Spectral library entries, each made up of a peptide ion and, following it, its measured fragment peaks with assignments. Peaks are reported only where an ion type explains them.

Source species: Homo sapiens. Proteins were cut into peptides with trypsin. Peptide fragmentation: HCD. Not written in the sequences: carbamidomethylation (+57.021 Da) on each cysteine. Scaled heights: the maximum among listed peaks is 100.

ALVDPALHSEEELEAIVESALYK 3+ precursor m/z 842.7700
Mz 102.056 Int 13 = E immonium
Mz 110.072 Int 19 = H immonium
Mz 129.102 Int 20 = y1-H2O
Mz 130.086 Int 10 = y1-NH3
Mz 136.076 Int 16 = Y immonium
Mz 147.113 Int 22 = y1
Mz 157.134 Int 100 = a2
Mz 169.097 Int 8 = internal-PA
Mz 185.129 Int 79 = b2
Mz 185.164 Int 12 = internal-LV-CO
Mz 201.087 Int 7 = internal-EA
Mz 201.124 Int 6 = internal-VE-CO
Mz 213.160 Int 8 = internal-LV
Mz 215.103 Int 6 = internal-VD
Mz 215.139 Int 7 = internal-EL-CO
Mz 229.118 Int 11 = internal-VE
Mz 243.134 Int 10 = internal-EL
Mz 270.109 Int 6 = internal-ESA-H2O
Mz 272.160 Int 9 = internal-SAL
Mz 284.124 Int 8 = internal-DPA
Mz 284.197 Int 11 = b3
Mz 288.119 Int 9 = internal-ESA
Mz 298.140 Int 6 = internal-VES-H2O
Mz 310.176 Int 37 = y2
Mz 314.172 Int 9 = internal-LEA
Mz 316.150 Int 6 = internal-VES
Mz 383.192 Int 7 = internal-VDPA
Mz 399.223 Int 9 = b4
Mz 401.202 Int 7 = internal-ESAL
Mz 419.241 Int 9 = internal-PALH
Mz 423.262 Int 15 = y3
Mz 494.298 Int 11 = y4
Mz 506.273 Int 5 = internal-PALHS
Mz 581.329 Int 24 = y5
Mz 646.309 Int 8 = b12^2+
Mz 710.371 Int 28 = y6
Mz 809.441 Int 41 = y7
Mz 817.458 Int 6 = b8
Mz 922.527 Int 17 = y8
Mz 993.564 Int 15 = y9
Mz 1122.609 Int 8 = y10
Mz 1162.571 Int 7 = b11
Mz 1291.618 Int 15 = b12
Match confidence: almost certain